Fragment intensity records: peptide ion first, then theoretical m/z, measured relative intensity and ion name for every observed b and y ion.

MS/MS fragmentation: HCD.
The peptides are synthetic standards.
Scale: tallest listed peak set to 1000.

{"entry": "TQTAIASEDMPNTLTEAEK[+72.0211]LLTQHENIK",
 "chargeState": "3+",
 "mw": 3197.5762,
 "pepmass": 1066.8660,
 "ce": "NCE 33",
 "peakList": [[147.113, 90, "y1"], [230.114, 1000, "b2"], [260.197, 34, "y2"], [331.161, 381, "b3"], [374.240, 148, "y3"], [402.198, 460, "b4"], [503.282, 163, "y4"], [515.282, 138, "b5"], [586.320, 53, "b6"], [640.341, 328, "y5"], [768.400, 159, "y6"], [869.448, 553, "y7"], [982.532, 482, "y8"], [1076.068, 673, "y18 2+"], [1095.616, 428, "y9"], [1141.589, 208, "y19 2+"], [1199.102, 58, "y20 2+"], [1263.623, 44, "y21 2+"], [1295.732, 306, "y10"], [1307.139, 114, "y22 2+"], [1342.658, 171, "y23 2+"], [1424.774, 194, "y11"], [1495.812, 325, "y12"], [1624.854, 176, "y13"], [1725.902, 323, "y14"], [1838.986, 120, "y15"], [1940.033, 73, "y16"]]}

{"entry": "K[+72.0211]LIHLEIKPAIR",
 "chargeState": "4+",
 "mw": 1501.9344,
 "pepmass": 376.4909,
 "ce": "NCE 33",
 "peakList": [[175.119, 252, "y1"], [228.650, 290, "y4 2+"], [233.162, 10, "y6 3+"], [282.679, 30, "b4 2+"], [288.203, 142, "y2"], [292.698, 15, "y5 2+"], [314.207, 116, "b2"], [359.240, 411, "y3"], [359.557, 40, "y9 3+"], [397.252, 15, "y10 3+"], [403.742, 28, "b6 2+"], [413.761, 10, "y7 2+"], [427.292, 97, "b3"], [434.947, 9, "y11 3+"], [456.293, 1000, "y4"], [470.303, 47, "y8 2+"], [538.832, 93, "y9 2+"], [564.350, 116, "b4"], [584.388, 86, "y5"], [595.374, 10, "y10 2+"], [677.434, 58, "b5"], [697.472, 88, "y6"], [806.477, 92, "b6"], [826.515, 137, "y7"], [939.599, 79, "y8"]]}

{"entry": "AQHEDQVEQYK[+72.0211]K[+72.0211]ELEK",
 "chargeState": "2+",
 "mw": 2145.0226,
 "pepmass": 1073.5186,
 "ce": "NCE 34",
 "peakList": [[147.113, 505, "y1"], [200.103, 110, "b2"], [276.155, 432, "y2"], [337.162, 1000, "b3"], [389.239, 611, "y3"], [466.204, 649, "b4"], [518.282, 634, "y4"], [581.231, 506, "b5"], [709.290, 684, "b6"], [718.398, 787, "y5"], [808.358, 720, "b7"], [918.514, 664, "y6"], [937.401, 501, "b8"], [973.971, 659, "y14 2+"], [1065.460, 461, "b9"], [1081.578, 534, "y7"], [1209.636, 315, "y8"], [1228.523, 500, "b10"], [1338.679, 698, "y9"], [1428.639, 398, "b11"], [1437.747, 326, "y10"], [1565.806, 112, "y11"], [1680.833, 453, "y12"], [1809.875, 248, "y13"]]}

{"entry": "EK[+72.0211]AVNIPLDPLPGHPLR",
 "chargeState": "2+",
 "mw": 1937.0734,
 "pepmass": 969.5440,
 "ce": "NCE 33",
 "peakList": [[175.119, 243, "y1"], [288.203, 22, "y2"], [330.166, 170, "b2"], [385.256, 99, "y3"], [401.203, 200, "b3"], [500.271, 60, "b4"], [606.348, 26, "y11 2+"], [614.314, 70, "b5"], [676.389, 166, "y6"], [727.398, 81, "b6"], [886.526, 1000, "y8"], [1001.553, 58, "y9"], [1114.637, 34, "y10"], [1211.690, 854, "y11"], [1324.774, 48, "y12"], [1438.817, 130, "y13"], [1537.885, 47, "y14"], [1608.922, 48, "y15"]]}

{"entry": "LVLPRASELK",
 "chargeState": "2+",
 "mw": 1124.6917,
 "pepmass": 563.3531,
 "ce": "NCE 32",
 "peakList": [[147.113, 36, "y1"], [213.160, 750, "b2"], [260.197, 4, "y2"], [274.158, 1, "y5 2+"], [326.244, 63, "b3"], [352.208, 26, "y6 2+"], [400.735, 713, "y7 2+"], [423.297, 10, "b4"], [457.277, 224, "y8 2+"], [476.271, 1, "y4"], [703.410, 144, "y6"], [800.462, 1000, "y7"], [913.547, 212, "y8"], [1012.615, 12, "y9"]]}

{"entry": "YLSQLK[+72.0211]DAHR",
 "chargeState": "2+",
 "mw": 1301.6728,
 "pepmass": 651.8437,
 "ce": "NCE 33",
 "peakList": [[175.119, 443, "y1"], [277.155, 266, "b2"], [312.178, 80, "y2"], [383.215, 281, "y3"], [498.242, 268, "y4"], [513.770, 285, "y8 2+"], [698.358, 508, "y5"], [811.442, 491, "y6"], [939.501, 87, "y7"], [1026.533, 1000, "y8"]]}

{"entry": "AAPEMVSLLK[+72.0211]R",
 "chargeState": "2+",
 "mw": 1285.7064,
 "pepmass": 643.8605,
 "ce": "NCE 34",
 "peakList": [[143.081, 67, "b2"], [175.119, 330, "y1"], [240.134, 31, "b3"], [369.177, 36, "b4"], [375.235, 118, "y2"], [488.319, 169, "y3"], [500.217, 51, "b5"], [572.823, 248, "y9 2+"], [599.286, 21, "b6"], [601.403, 196, "y4"], [688.435, 1000, "y5"], [787.504, 728, "y6"], [918.544, 942, "y7"], [1047.587, 496, "y8"], [1144.639, 214, "y9"]]}

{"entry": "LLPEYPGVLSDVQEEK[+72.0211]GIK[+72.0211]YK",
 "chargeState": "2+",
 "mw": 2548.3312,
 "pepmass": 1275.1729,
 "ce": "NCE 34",
 "peakList": [[147.113, 175, "y1"], [310.176, 414, "y2"], [510.292, 1000, "y3"], [680.398, 444, "y5"], [880.514, 183, "y6"], [1009.556, 186, "y7"], [1567.785, 258, "y12"]]}

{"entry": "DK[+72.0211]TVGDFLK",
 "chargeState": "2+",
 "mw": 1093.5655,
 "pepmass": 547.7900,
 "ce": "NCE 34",
 "peakList": [[147.113, 1000, "y1"], [260.197, 302, "y2"], [316.150, 281, "b2"], [407.265, 329, "y3"], [417.198, 255, "b3"], [522.292, 181, "y4"], [579.314, 289, "y5"], [678.382, 236, "y6"], [779.430, 698, "y7"], [835.383, 123, "b7"]]}

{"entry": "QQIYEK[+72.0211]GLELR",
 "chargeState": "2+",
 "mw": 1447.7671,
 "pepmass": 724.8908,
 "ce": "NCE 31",
 "peakList": [[175.119, 231, "y1"], [257.124, 439, "b2"], [288.203, 369, "y2"], [370.208, 149, "b3"], [394.237, 32, "y6 2+"], [417.246, 124, "y3"], [458.759, 8, "y7 2+"], [460.230, 3, "b7 2+"], [530.330, 83, "y4"], [533.272, 2, "b4"], [540.290, 106, "y8 2+"], [587.351, 765, "y5"], [596.832, 8, "y9 2+"], [787.467, 699, "y6"], [862.430, 1, "b6"], [916.510, 580, "y7"], [1079.573, 1000, "y8"], [1192.657, 633, "y9"], [1274.663, 2, "b10"], [1320.716, 17, "y10"]]}

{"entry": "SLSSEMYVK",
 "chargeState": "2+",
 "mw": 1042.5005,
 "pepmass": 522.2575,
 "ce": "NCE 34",
 "peakList": [[147.113, 186, "y1"], [201.123, 382, "b2"], [246.181, 140, "y2"], [288.155, 29, "b3"], [409.245, 161, "y3"], [504.230, 12, "b5"], [540.285, 132, "y4"], [669.328, 73, "y5"], [756.360, 197, "y6"], [843.392, 1000, "y7"], [956.476, 16, "y8"]]}

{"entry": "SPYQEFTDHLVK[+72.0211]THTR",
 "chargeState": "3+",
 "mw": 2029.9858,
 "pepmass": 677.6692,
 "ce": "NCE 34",
 "peakList": [[175.119, 225, "y1"], [185.092, 422, "b2"], [276.167, 153, "y2"], [348.155, 145, "b3"], [357.698, 33, "y5 2+"], [407.233, 19, "y6 2+"], [413.226, 165, "y3"], [463.775, 30, "y7 2+"], [476.214, 84, "b4"], [514.273, 391, "y4"], [532.304, 212, "y8 2+"], [553.233, 138, "b9 2+"], [589.817, 64, "y9 2+"], [605.257, 68, "b5"], [609.775, 23, "b10 2+"], [640.341, 113, "y10 2+"], [713.875, 271, "y11 2+"], [714.389, 894, "y5"], [778.397, 394, "y12 2+"], [813.458, 1000, "y6"], [842.426, 272, "y13 2+"], [853.373, 20, "b7"], [923.958, 533, "y14 2+"], [926.542, 580, "y7"], [968.400, 123, "b8"], [972.484, 21, "y15 2+"], [1063.601, 250, "y8"], [1105.458, 37, "b9"], [1178.628, 148, "y9"], [1279.675, 139, "y10"], [1317.611, 13, "b11"], [1426.744, 75, "y11"], [1555.786, 55, "y12"]]}

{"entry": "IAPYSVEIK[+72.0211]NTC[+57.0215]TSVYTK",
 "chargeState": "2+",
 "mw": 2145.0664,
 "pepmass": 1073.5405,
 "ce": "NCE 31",
 "peakList": [[147.113, 37, "y1"], [185.128, 22, "b2"], [248.160, 64, "y2"], [282.181, 20, "b3"], [411.224, 128, "y3"], [445.245, 11, "b4"], [510.292, 43, "y4"], [532.277, 5, "b5"], [537.297, 1, "b9 2+"], [597.324, 31, "y5"], [631.345, 30, "b6"], [698.372, 28, "y6"], [758.372, 4, "y12 2+"], [760.388, 37, "b7"], [818.898, 2, "b14 2+"], [851.422, 21, "y14 2+"], [873.472, 23, "b8"], [932.953, 4, "y15 2+"], [1073.588, 1000, "b9"], [1187.631, 4, "b10"], [1386.693, 4, "y11"], [1701.836, 3, "y14"]]}